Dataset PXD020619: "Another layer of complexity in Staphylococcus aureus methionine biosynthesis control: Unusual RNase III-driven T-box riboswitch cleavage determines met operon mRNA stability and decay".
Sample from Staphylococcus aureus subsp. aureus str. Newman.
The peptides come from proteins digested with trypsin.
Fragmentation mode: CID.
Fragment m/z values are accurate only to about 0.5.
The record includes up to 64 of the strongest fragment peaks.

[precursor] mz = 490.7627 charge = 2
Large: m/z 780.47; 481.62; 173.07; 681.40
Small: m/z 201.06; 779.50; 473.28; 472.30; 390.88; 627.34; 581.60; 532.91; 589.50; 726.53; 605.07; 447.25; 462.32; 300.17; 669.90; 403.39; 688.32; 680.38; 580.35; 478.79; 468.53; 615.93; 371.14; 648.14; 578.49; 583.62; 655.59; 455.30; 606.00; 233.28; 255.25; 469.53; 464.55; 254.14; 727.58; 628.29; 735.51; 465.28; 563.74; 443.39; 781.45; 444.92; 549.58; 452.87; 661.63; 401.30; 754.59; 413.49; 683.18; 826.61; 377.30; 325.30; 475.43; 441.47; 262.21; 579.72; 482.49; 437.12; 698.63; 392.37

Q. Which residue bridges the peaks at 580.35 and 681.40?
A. The match is threonine (T): gap 101.05, residue mass 101.05.

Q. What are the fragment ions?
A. 580.35 is y4+; 681.40 is y5+ +T; 780.47 is y6+ +V; 390.88 is y6++; 201.06 is b2+ +TV; 300.17 is b3+ +V; 447.25 is y3-H2O+; 173.07 is a2+; 481.62 is precursor-H2O++; 781.45 is y6+ M+1

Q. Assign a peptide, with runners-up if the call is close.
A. TVVTDYFK(+8)
Match confidence: very strong, 98%

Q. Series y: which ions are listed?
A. y4, y5 and y6.

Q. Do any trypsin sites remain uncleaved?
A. There are none.